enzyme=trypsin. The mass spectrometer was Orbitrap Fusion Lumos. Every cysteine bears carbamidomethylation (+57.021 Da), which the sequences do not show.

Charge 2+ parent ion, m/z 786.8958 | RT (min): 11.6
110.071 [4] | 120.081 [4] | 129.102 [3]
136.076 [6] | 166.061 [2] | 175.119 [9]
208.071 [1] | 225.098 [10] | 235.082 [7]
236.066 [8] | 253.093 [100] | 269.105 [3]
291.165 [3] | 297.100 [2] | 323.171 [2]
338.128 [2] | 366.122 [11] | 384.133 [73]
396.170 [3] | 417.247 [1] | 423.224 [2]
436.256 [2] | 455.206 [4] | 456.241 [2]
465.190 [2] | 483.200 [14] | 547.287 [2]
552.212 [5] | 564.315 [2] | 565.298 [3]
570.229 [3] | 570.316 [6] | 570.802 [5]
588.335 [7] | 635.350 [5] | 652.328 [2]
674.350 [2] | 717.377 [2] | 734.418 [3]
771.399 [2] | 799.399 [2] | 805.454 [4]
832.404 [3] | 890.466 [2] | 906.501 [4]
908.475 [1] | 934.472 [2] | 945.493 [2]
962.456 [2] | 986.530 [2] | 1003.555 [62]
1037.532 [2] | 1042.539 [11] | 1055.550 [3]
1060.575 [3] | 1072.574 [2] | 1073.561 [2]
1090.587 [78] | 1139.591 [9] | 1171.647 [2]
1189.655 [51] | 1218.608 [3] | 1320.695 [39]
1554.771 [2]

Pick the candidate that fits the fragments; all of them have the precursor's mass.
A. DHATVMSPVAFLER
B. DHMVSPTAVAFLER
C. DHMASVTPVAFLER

B, namely DHMVSPTAVAFLER.

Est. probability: 0.99
Assignments:
- y1 +R, 175.119
- y3 +LE, 417.247
- y4 +F, 564.315
- y5 +A, 635.350
- y6 +V, 734.418
- y7 +A, 805.454
- y8 +T, 906.501
- y9 +P, 1003.555
- y10 +S, 1090.587
- y11 +V, 1189.655
- y12 +M, 1320.695
- b2 +DH, 253.093
- b3 +M, 384.133
- b4 +V, 483.200
- b5 +S, 570.229
- y4-17, 547.287
- y9-17, 986.530
- y10-18, 1072.574
- y10-17, 1073.561
- y11-18, 1171.647
- b2-18, 235.082
- b3-18, 366.122
- b4-18, 465.190
- a2, 225.098
- a4, 455.206
- int HM, 269.105
- immonium H, 110.071
- immonium F, 120.081